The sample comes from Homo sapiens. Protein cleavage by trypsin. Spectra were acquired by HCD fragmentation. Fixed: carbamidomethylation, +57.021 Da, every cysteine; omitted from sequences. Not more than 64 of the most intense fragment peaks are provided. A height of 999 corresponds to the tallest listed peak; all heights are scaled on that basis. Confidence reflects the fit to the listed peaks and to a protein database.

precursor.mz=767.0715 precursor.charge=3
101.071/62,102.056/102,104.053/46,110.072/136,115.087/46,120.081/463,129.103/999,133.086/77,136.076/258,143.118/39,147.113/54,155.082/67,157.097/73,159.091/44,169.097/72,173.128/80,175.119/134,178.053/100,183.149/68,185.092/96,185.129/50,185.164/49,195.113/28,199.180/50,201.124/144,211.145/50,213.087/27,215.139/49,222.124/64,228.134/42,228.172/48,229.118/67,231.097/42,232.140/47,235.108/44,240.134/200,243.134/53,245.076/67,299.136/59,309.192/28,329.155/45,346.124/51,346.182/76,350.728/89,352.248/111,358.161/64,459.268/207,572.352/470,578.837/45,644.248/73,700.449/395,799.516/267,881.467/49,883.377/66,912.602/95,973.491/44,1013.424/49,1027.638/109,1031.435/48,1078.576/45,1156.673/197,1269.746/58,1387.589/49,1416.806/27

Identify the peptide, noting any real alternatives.
(-17.03)-QKPSNTEDFIEDIVKLINGR (almost certain)

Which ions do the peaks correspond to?
y1 = 175.119, y2 = 232.140, y3 = 346.182, y4 = 459.268, y5 = 572.352, y6 = 700.449, y6^2 = 350.728, y7 = 799.516, y8 = 912.602, y9 = 1027.638, y10 = 1156.673, y10^2 = 578.837, y11 = 1269.746, y12 = 1416.806, y15^2 = 881.467, b2 = 240.134, b3^2 = 169.097, b8 = 883.377, b12 = 1387.589, y3-17 = 329.155, y17-17^2 = 973.491, b2-18 = 222.124, b9-17 = 1013.424, a3 = 309.192, internal PS-28 = 157.097, internal PS = 185.092, internal DI-28 = 201.124, internal TE-18 = 213.087, internal IE-28 = 215.139, internal IN = 228.134, internal VK = 228.172, internal DI = 229.118, internal TE = 231.097, internal IE = 243.134, internal ED = 245.076, internal PSN = 299.136, internal TED = 346.124, internal IED = 358.161, internal PSNTED = 644.248, Imm-Q = 101.071, Imm-E = 102.056, Imm-F = 120.081

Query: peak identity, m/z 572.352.
It is y5 at m/z 572.352: the last 5 residues (LINGR), charge 1+.

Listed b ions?
b2, b3, b8 and b12.

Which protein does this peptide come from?
ATP-dependent DNA helicase Q1 (RECQL, P46063), residues 292 to 311.

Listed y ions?
y1, y2, y3, y4, y5, y6, y7, y8, y9, y10, y11, y12 and y15.